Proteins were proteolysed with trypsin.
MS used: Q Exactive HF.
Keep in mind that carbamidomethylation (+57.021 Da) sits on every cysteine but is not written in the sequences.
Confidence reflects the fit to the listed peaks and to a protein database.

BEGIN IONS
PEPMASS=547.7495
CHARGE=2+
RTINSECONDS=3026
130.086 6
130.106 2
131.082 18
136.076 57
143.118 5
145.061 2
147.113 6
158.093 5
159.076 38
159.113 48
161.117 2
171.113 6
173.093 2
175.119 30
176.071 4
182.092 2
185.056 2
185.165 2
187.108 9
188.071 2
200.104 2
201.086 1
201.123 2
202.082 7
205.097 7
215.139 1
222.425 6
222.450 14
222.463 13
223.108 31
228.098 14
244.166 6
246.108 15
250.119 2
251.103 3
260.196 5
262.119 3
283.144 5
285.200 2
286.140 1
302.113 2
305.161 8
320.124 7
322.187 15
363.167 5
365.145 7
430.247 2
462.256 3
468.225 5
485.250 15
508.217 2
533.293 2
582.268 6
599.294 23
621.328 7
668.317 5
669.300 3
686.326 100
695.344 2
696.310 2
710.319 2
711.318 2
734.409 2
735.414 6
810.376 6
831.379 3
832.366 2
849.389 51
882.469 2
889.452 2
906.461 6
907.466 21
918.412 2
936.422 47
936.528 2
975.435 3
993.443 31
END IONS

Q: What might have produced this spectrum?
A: TGSYSNYFR (almost certain)

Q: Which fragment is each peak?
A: 131.082 is a2 | 136.076 is imm. Y | 145.061 is GS internal | 158.093 is y1-17 | 159.076 is b2 | 175.119 is y1 | 202.082 is SN internal | 223.108 is SY-28 internal | 228.098 is b3-18 | 246.108 is b3 | 251.103 is SY internal | 305.161 is y2-17 | 322.187 is y2 | 365.145 is YSN internal | 468.225 is y3-17 | 485.250 is y3 | 582.268 is y4-17 | 599.294 is y4 | 668.317 is y5-18 | 669.300 is y5-17 | 686.326 is y5 | 831.379 is y6-18 | 832.366 is y6-17 | 849.389 is y6 | 918.412 is y7-18 | 936.422 is y7 | 975.435 is y8-18 | 993.443 is y8

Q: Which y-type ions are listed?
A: y1, y2, y3, y4, y5, y6, y7 and y8.

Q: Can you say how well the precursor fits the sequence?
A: From the calculated m/z, 547.7487, an error of +1.4 ppm follows.

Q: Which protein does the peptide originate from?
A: Alpha-amylase/subtilisin inhibitor (KK1_005895, A0A151U1V6), residues 138 to 146.